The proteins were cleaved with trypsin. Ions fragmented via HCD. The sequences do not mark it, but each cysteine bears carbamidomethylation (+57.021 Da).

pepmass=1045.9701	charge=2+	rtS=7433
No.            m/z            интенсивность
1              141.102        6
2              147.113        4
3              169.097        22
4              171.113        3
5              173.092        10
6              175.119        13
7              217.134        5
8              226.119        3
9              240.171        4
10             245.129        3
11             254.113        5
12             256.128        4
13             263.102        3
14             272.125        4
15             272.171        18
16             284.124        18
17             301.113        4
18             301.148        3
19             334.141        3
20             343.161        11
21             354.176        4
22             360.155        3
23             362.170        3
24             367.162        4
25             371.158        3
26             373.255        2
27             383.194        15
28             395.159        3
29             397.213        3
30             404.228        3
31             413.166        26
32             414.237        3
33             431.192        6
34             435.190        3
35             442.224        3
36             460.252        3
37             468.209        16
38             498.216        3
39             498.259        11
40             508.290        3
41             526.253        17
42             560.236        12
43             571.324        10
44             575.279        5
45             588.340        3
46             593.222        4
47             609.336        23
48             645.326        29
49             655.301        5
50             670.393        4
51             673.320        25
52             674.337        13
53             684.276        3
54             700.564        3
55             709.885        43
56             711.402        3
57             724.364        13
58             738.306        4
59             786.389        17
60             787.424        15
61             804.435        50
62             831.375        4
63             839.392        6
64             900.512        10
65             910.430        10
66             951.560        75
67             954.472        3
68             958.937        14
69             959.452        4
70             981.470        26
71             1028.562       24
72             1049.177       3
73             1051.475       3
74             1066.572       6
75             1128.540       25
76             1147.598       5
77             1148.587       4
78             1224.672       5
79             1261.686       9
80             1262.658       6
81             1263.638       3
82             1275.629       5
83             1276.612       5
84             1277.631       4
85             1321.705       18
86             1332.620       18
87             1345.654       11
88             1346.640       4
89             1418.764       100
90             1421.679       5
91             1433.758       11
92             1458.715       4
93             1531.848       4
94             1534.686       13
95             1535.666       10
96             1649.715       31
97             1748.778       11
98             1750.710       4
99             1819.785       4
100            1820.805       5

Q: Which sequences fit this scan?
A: SSPAVDDSGFFAADDTGYLR
Chance of being right: 99%

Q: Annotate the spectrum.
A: 175.119 y1, 508.290 y4, 609.336 y5, 724.364 y6, 839.392 y7, 910.430 y8, 981.470 y9, 1128.540 y10, 1332.620 y12, 1534.686 y14, 1649.715 y15, 1748.778 y16, 958.937 y18(2+), 272.125 b3, 343.161 b4, 442.224 b5, 254.113 b3-H2O, 414.237 a5, 256.128 internal SPA, 383.194 internal PAVD
Looks chimeric with: FPGEELPPSADPALVAVEPR (2+), giving 245.129 b2, 272.171 y2, 431.192 b4, 560.236 b5, 571.324 y5, 670.393 y6, 673.320 b6, 951.560 y9, 1321.705 y13, 1418.764 y14, 1531.848 y15